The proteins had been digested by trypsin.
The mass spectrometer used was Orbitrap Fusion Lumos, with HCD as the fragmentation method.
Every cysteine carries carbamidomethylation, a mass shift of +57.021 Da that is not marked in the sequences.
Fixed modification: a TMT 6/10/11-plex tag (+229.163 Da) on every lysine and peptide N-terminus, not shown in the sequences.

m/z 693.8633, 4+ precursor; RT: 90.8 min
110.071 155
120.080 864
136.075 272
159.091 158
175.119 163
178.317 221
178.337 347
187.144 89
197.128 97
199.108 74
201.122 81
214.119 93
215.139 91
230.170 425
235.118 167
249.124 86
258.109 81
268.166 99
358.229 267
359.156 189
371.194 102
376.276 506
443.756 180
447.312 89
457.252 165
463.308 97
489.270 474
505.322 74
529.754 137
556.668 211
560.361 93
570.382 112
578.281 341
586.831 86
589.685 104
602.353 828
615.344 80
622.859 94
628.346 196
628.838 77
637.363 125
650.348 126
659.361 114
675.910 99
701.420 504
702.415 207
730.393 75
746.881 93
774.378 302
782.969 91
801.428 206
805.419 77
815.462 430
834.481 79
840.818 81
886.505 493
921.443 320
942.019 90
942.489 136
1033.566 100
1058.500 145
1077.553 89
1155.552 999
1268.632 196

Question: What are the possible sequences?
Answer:
- QMLVNAFTEQILPHFSTEGPQR - 99%

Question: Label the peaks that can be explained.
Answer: 175.119 y1; 457.252 y4; 774.378 y7; 921.443 y8; 1058.500 y9; 529.754 y9^2+; 1155.552 y10; 578.281 y10^2+; 1268.632 y11; 358.229 b1; 489.270 b2; 602.353 b3; 701.420 b4; 815.462 b5; 886.505 b6; 1033.566 b7; 746.881 y13-17^2+; 214.119 internal-VN; 235.118 internal-PH; 249.124 internal-FT; 258.109 internal-EQ; 359.156 internal-TEQ; 371.194 internal-EQI; 110.071 imm. H; 120.080 imm. F; 230.170 intact tag

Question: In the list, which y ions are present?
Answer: y1, y4, y7, y8, y9, y10 and y11.

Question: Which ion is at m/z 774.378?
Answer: mz=774.378; ion=y7; description=the last 7 residues (STEGPQR), charge 1+

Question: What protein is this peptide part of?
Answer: Quinone oxidoreductase PIG3 (TP53I3, Q53FA7), residues 275 to 296.

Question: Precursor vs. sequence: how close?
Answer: Theoretical m/z = 693.8640, thus error = -1.0 ppm.